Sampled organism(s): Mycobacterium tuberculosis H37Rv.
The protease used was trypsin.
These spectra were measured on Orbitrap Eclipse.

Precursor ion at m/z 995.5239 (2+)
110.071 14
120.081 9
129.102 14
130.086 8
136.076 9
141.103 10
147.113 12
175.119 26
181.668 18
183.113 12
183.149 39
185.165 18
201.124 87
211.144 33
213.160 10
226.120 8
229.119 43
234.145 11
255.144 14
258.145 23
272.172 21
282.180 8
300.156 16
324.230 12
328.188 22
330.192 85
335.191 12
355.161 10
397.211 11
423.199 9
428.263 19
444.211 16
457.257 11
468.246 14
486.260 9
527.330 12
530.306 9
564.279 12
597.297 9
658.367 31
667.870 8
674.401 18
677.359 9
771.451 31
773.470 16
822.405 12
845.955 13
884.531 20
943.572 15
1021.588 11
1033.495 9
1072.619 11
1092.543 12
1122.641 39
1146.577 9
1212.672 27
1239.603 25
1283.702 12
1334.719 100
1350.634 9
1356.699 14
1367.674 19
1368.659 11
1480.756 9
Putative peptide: DLAPLLQFNRPQFDTSK
Conf.: 0.99
Not ruled out: none
Mods: none
Elemental formula: C90H140N24O27
Precursor error: +0.6 ppm
Backbone bonds with an ion: 12 of 16
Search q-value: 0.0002
Protein match: Putative L-lactate dehydrogenase (lldD, P9WND5)
Protein positions: 12-28
Taxon: Mycobacterium tuberculosis
Observed mass: 1989.033 Da
Order not shown by the fragments: D1-L2, N9-R10, P11-Q12, F13-D14
Marked peaks:
m/z 147.113: y1
m/z 234.145: y2
m/z 335.191: y3
m/z 597.297: y5
m/z 822.405: y7
m/z 1092.543: y9
m/z 1239.603: y10
m/z 1367.674: y11
m/z 1480.756: y12
m/z 845.955: y14^2
m/z 229.119: b2
m/z 300.156: b3
m/z 397.211: b4
m/z 129.102: y1-H2O
m/z 130.086: y1-NH3
m/z 1350.634: y11-NH3
m/z 201.124: a2
m/z 282.180: int LAP
m/z 324.230: int PLL
m/z 120.081: imm(F)